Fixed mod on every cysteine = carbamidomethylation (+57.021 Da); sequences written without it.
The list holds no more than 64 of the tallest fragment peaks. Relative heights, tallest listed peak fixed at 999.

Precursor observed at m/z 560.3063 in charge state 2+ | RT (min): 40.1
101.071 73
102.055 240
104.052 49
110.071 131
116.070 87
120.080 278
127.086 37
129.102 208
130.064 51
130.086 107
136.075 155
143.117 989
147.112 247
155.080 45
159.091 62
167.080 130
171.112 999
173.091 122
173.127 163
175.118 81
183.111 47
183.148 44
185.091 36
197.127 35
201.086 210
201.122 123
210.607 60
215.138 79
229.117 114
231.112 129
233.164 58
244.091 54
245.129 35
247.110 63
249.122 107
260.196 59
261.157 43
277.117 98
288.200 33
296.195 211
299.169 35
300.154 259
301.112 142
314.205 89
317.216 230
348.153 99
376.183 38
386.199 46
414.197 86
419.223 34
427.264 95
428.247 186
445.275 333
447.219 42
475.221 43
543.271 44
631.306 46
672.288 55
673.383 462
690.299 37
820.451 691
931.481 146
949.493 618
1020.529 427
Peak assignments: none made
Interpretation: unknown

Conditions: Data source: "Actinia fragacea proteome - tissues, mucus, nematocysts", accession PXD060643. The sample was taken from Actinia fragacea. Conditions of this sample: extract: SDT buffer protein extract, trypsin digest. Cleavage enzyme: trypsin. Instrument used: Q Exactive HF.